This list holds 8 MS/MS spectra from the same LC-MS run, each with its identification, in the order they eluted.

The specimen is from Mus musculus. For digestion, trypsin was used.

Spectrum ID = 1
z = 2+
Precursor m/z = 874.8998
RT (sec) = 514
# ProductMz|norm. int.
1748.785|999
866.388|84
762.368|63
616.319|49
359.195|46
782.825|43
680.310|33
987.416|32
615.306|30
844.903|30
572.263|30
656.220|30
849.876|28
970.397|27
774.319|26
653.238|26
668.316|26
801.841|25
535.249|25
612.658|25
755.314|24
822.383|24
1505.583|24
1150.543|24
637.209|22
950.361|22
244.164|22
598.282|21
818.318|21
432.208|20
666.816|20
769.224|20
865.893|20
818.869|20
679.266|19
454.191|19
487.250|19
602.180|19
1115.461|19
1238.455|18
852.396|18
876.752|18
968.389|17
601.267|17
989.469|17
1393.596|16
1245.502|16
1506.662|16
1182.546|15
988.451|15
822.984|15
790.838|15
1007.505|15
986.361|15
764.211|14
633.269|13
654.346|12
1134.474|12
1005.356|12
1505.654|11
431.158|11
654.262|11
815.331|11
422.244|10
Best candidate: IAGDNENC[+57.0215]LFQQDPK - highly likely
Theoretical neutral mass: 1747.7835 Da; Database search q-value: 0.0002
Marked peaks: y2 244.16; y3 359.20; b5-NH3 454.19; y4 487.25; y5-NH3 598.28; y5 615.31; y6 762.37; y13-NH3++ 774.32; y13++ 782.83; p-H2O++ 865.89; p-NH3++ 866.39; b9-NH3 970.40; b9 987.42; b10 1134.47; b11-NH3 1245.50; b13 1505.65; b13 M+1 1506.66; p 1748.79

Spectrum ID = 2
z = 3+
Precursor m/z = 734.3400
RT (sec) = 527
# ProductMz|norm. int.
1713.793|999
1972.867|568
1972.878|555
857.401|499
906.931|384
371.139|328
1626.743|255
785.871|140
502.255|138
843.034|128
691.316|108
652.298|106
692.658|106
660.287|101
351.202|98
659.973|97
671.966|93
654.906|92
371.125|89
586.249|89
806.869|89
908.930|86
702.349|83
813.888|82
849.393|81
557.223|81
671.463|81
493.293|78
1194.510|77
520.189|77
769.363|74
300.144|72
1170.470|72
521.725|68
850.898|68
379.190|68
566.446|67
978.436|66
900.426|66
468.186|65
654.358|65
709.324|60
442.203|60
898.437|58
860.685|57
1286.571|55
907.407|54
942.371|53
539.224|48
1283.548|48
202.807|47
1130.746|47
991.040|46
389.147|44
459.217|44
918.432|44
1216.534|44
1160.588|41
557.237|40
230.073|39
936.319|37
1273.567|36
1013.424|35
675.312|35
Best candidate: EVC[+57.0215]VSGGDHTQLTDLSPEEK - highly likely
Theoretical neutral mass: 2199.9954 Da; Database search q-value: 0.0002
Marked peaks: b3-H2O 371.14; b3 389.15; y4 502.26; b10++ 521.73; b5-H2O 557.24; b15++ 806.87; y15++ 813.89; y16++ 857.40; y17-NH3++ 898.44; y8-H2O 900.43; y17++ 906.93; y8 918.43; y18-NH3++ 978.44; b11 1170.47; b12 1283.55; y15 1626.74; y16 1713.79; y18 1972.88

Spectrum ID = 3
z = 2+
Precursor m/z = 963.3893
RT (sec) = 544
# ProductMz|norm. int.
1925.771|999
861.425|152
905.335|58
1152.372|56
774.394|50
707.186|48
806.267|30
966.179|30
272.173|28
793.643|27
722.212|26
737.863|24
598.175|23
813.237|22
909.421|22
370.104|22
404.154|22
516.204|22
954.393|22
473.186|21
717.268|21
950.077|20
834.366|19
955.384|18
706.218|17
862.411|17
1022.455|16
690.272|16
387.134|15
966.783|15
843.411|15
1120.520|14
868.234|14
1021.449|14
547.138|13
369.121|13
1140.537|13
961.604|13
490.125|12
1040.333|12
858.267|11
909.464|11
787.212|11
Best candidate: C[+57.0215]PEC[+57.0215]C[+57.0215]VVC[+57.0215]SPGSFNPR - highly likely
Theoretical neutral mass: 1924.7688 Da; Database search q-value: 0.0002
Marked peaks: y2 272.17; b3-H2O 369.12; b3 387.13; y7 774.39; b6 806.27; y8-H2O 843.41; y8 861.43; b7 905.34; p-H2O++ 954.39; y9 1021.45; y9 M+1 1022.46; y10 1120.52; p 1925.77

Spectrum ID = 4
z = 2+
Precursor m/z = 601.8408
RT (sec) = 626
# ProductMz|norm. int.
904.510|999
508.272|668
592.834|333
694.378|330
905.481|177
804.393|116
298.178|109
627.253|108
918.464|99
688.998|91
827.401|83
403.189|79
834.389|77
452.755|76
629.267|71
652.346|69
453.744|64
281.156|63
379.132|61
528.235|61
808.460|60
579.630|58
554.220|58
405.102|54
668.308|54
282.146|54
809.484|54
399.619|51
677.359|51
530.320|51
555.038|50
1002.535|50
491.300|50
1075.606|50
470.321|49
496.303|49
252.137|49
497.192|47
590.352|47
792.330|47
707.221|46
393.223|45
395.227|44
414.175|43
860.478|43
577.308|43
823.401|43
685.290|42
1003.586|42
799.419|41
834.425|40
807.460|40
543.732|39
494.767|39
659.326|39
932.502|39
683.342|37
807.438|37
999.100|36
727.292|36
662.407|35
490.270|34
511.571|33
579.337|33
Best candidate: QAVPISVPTYK - almost certain
Theoretical neutral mass: 1201.6707 Da; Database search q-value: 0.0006
Marked peaks: b3-H2O 281.16; b3-NH3 282.15; y7-H2O++ 395.23; y8++ 452.76; y4-H2O 490.27; b5-H2O 491.30; y4 508.27; p-H2O++ 592.83; y6-NH3 677.36; y6 694.38; y7 807.46; y8 904.51; y9 1003.59

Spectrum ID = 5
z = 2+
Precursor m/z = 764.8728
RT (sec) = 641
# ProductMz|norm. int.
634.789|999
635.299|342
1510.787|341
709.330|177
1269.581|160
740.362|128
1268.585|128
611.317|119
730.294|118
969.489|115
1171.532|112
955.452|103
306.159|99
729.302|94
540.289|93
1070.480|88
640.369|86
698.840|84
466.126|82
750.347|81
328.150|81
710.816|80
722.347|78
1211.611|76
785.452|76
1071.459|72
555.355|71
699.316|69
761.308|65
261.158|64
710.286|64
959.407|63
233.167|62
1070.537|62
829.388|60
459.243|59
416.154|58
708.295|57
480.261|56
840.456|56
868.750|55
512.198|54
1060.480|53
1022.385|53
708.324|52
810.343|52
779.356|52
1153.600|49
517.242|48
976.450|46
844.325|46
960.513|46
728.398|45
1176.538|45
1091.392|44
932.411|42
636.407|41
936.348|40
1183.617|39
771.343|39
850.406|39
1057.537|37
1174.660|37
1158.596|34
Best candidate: LFPTDSQEAVMYK - almost certain
Theoretical neutral mass: 1527.7279 Da; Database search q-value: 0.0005
Marked peaks: a2 233.17; b2 261.16; y4 540.29; y5 611.32; y11++ 634.79; y12-H2O++ 699.32; y12++ 708.32; y6-H2O 722.35; y6 740.36; y7-H2O 850.41; y8 955.45; y9 1070.48; y10 1171.53; y11 1268.59; y11 M+1 1269.58

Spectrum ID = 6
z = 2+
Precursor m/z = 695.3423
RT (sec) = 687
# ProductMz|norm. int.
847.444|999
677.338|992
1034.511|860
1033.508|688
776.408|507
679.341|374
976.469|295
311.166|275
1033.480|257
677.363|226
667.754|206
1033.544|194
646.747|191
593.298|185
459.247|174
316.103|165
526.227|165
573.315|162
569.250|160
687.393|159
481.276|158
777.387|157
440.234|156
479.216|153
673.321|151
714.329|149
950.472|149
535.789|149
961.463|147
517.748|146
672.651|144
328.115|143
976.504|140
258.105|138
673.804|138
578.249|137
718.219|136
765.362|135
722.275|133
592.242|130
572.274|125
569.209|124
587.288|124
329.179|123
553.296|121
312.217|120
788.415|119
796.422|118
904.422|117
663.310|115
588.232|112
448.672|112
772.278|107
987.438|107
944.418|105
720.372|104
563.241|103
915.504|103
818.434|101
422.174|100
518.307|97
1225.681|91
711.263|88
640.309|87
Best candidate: EGGIGEAVC[+57.0215]AAISR - highly likely
Theoretical neutral mass: 1388.6718 Da; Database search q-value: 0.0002
Marked peaks: y6 677.34; y7 776.41; y8 847.44; b10 944.42; y10 1033.51; y10 M+1 1034.51

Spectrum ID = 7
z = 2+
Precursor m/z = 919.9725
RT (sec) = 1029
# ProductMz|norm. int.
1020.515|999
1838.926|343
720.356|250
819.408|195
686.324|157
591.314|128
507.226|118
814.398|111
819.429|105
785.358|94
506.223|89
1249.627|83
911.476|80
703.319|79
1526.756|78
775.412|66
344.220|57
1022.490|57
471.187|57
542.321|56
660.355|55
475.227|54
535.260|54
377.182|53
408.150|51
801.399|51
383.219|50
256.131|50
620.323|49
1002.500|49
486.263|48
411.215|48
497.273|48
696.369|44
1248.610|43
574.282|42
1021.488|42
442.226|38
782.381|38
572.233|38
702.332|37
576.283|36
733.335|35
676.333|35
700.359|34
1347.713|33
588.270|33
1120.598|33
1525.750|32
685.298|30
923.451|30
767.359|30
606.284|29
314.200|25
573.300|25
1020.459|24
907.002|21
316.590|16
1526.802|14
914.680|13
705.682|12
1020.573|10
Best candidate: TLVNYEVPQFLDC[+57.0215]LK - highly likely
Theoretical neutral mass: 1837.9284 Da; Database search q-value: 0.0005
Marked peaks: internal VNY 377.18; internal VNYE 506.22; y4 535.26; b5-H2O 573.30; b5-NH3 574.28; b5 591.31; b6-NH3 703.32; b6 720.36; b7-H2O 801.40; b7 819.43; p-NH3++ 911.48; y7 923.45; y8-H2O 1002.50; y8 1020.52; y10 1248.61; y12 1525.75; p 1838.93

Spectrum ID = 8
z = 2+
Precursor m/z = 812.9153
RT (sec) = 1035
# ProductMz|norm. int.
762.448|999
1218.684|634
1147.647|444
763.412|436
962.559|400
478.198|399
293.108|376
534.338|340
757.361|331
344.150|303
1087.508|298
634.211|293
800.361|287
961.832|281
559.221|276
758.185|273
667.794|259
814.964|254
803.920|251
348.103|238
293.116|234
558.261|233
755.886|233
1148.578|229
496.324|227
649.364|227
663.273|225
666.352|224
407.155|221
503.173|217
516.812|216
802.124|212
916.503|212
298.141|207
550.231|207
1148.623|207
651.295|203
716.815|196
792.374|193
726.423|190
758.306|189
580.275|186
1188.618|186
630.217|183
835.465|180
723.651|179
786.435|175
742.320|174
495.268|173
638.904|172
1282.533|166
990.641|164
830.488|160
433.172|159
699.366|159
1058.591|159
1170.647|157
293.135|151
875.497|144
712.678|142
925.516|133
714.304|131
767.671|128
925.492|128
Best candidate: NYEAANSLIQNLFK - highly likely
Theoretical neutral mass: 1623.8257 Da; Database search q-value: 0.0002
Marked peaks: b3 407.16; b4 478.20; y5 649.36; b6 663.27; y13++ 755.89; y6 762.45; p-H2O++ 803.92; y8 962.56; y9-H2O 1058.59; b10-NH3 1087.51; y10 1147.65; y11 1218.68